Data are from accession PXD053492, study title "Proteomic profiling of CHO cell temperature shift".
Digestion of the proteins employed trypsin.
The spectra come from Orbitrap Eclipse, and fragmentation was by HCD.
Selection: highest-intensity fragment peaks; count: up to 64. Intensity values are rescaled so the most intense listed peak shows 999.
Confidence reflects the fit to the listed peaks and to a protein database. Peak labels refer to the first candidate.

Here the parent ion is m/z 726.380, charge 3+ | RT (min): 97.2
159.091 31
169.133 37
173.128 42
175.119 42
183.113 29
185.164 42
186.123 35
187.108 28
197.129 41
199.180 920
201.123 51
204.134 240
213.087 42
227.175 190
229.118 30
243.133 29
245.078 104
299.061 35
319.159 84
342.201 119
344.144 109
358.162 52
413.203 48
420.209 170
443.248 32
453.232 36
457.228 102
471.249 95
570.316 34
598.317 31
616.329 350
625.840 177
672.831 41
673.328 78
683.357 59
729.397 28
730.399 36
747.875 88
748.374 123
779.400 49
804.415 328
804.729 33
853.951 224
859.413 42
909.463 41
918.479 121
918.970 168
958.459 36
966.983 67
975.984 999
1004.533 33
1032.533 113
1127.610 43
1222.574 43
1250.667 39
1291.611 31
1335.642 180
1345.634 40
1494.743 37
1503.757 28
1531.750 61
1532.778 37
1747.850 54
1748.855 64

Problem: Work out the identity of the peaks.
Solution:
| m/z | ion |
|---|---|
| 169.133 | int(PV-CO) |
| 173.128 | int(VT-CO) |
| 183.113 | int(VT-H2O) |
| 186.123 | y2-H2O |
| 187.108 | y2-NH3 |
| 197.129 | int(PV) |
| 199.180 | a2 |
| 201.123 | int(VT) |
| 204.134 | y2 |
| 227.175 | b2 |
| 229.118 | int(ID) |
| 243.133 | int(IE) |
| 245.078 | int(DE) |
| 319.159 | y3 |
| 342.201 | b3 |
| 344.144 | int(DEV) |
| 358.162 | int(IDE) |
| 413.203 | int(PVTD) |
| 420.209 | y4 |
| 443.248 | a4 |
| 453.232 | b4-H2O |
| 457.228 | int(IDEV) |
| 471.249 | b4 |
| 570.316 | b5 |
| 598.317 | y6-H2O |
| 616.329 | y6 |
| 625.840 | y11^2+ |
| 683.357 | y12^2+ |
| 747.875 | y13^2+ |
| 748.374 | y13^2+ 13C |
| 804.415 | y14^2+ |
| 853.951 | y15^2+ |
| 909.463 | b8-H2O |
| 918.479 | y16^2+ |
| 966.983 | y17-H2O^2+ |
| 975.984 | y17^2+ |
| 1032.533 | y18^2+ |
| 1250.667 | y11 |
| 1494.743 | y13 |

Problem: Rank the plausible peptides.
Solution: LIDEVIEDTRYTLPVTDGK, probability 99%

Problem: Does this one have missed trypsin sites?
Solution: Number missed: 1, directly after R10.

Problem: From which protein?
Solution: Myoferlin (Myof, A0A9J7JD84), residues 694 to 712 (not unique: other genes encoding it, 2).

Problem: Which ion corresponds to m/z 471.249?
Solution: You are looking at b4 at m/z 471.249, which corresponds to the first 4 residues (LIDE), charge 1+.